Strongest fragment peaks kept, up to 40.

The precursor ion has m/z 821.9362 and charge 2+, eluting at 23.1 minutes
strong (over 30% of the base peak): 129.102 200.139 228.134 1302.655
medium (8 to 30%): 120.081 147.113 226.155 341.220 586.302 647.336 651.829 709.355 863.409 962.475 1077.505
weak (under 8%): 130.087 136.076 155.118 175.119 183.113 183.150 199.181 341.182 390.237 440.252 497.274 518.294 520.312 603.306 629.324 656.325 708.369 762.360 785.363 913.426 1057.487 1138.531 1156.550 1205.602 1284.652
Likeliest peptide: NILPKDVTDEQGSVK - 0.99
PTMs: none
Elemental formula: C70H119N19O26
Calculated mass: 1641.8574 Da
Error: +0.3 ppm
Backbone bonds with an ion: 11 of 14
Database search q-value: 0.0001
Specificity: one end was not made by the enzyme
Residues the ladder does not order: N1-I2, G12-V14
Matched peaks: 129.102 y1-H2O; 130.087 y1-NH3; 147.113 y1; 200.139 a2; 226.155 internal PK; 228.134 b2; 341.182 internal PKD; 341.220 b3; 390.237 y4; 440.252 internal PKDV; 518.294 y5; 603.306 y11 2+; 629.324 y6-H2O; 647.336 y6; 651.829 y12 2+; 656.325 internal PKDVTD; 708.369 y13 2+; 762.360 y7; 863.409 y8; 962.475 y9; 1077.505 y10; 1205.602 y11; 1284.652 y12-H2O; 1302.655 y12

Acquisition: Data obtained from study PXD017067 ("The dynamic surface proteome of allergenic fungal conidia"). Live conidia washed in ammonium bicarbonate, shaved with trypsin for 5 min, filtered and dried; secreted proteins purified by C4 SPE and digested. Nano-RSLC C18 reversed-phase, Q Exactive Plus/HF, positive mode, Top10 DDA with HCD. Sample details: organism: Alternaria alternata; material: resting conidia. Digestion protease: trypsin.